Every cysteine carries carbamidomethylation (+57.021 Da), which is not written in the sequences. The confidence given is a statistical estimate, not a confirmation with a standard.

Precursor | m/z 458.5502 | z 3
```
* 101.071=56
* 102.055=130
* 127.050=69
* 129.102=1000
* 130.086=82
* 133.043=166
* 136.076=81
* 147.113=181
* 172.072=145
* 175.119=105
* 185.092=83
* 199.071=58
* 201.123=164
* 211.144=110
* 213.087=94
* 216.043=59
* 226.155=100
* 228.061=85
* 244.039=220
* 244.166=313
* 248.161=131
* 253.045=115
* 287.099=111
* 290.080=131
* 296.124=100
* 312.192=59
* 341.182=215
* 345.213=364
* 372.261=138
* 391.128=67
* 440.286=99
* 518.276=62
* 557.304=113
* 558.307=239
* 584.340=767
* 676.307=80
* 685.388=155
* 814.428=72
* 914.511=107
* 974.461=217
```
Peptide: NGDICETPDKPK - 99%
PTMs: only the fixed ones
Precursor error: -0.4 ppm
Bonds covered: 9 of 11
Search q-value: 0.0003
Stretches of unproven order: N1-G2, P8-D9
Ions assigned: y1 at 147.113; y2 at 244.166; y3 at 372.261; y5 at 584.340; y6 at 685.388; y7 at 814.428; y8 at 974.461; b2 at 172.072; b3 at 287.099; y1-H2O at 129.102; y1-NH3 at 130.086; y2-H2O at 226.155; int. PDK at 341.182; int. CET at 391.128; immonium E at 102.055; immonium C(cam) at 133.043

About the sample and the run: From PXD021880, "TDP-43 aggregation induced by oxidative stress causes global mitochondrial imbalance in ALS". The sample material stems from Mus musculus. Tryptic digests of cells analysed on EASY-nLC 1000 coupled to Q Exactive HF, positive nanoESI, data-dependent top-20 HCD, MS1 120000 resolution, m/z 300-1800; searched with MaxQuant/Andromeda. Digested with trypsin. Recorded on Q Exactive HF. Charge deconvolution was applied to those fragments whose charge was readable.